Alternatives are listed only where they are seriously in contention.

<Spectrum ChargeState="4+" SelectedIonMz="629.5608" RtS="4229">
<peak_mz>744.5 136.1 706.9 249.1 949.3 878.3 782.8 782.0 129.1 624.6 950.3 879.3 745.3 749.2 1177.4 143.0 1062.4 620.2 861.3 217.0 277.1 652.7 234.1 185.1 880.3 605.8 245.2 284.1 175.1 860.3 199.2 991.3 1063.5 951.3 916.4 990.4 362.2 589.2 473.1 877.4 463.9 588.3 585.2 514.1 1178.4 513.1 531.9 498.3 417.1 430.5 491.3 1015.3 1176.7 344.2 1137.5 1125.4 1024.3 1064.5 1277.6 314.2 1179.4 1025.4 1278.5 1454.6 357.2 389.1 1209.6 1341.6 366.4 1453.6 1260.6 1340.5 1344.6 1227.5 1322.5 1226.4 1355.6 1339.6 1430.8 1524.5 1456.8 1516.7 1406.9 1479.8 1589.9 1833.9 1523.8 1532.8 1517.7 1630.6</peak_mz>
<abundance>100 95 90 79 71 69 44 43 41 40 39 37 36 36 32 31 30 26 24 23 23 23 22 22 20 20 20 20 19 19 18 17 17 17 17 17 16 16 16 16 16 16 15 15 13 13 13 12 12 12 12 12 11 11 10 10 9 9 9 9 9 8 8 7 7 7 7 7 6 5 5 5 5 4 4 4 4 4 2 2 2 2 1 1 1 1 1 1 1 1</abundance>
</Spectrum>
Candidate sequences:
1. LYEDRIAEFTTNLAEEEEKSK, 0.99
Mods: none; Elemental formula: C109H171N27O41; Calculated monoisotopic mass: 2514.2126 Da; Protein: Myosin-9 (myh9.S, A0A1L8GGP5); Position in protein: 996-1016; Organism: Xenopus laevis; Measured neutral mass: 2514.214 Da; Residues the ladder does not order: L1-Y2, E3-A7, S20-K21
Fragment ions: 129.1 -> y1-H2O | 136.1 -> imm(Y) | 217.0 -> y2-NH3 | 234.1 -> y2 | 249.1 -> a2 | 277.1 -> b2 | 344.2 -> y3-H2O | 362.2 -> y3 | 389.1 -> b3-NH3 | 473.1 -> y4-H2O | 491.3 -> y4 | 531.9 -> y9 2+ | 589.2 -> y10 2+ | 620.2 -> y5 | 624.6 -> precursor-H2O 4+ | 749.2 -> y6 | 860.3 -> y7-H2O | 861.3 -> b7 | 878.3 -> y7 | 879.3 -> y7 M+1 | 949.3 -> y8 | 950.3 -> y8 M+1 | 990.4 -> b8 | 1062.4 -> y9 | 1063.5 -> y9 M+1 | 1137.5 -> b9 | 1260.6 -> y11-NH3 | 1277.6 -> y11 | 1278.5 -> y11 M+1 | 1322.5 -> b11-NH3 | 1339.6 -> b11 | 1453.6 -> b12

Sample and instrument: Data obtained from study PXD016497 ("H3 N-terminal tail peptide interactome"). Species of origin: Xenopus laevis. Conditions of this sample: material: egg extract; extract: biotinylated H3.3 N-terminal tail peptide pull-down, streptavidin beads. Peptides were produced with trypsin as the protease. The mass spectrometer used was Orbitrap Fusion, with HCD as the fragmentation method. Fragment m/z values are accurate only to about 0.5.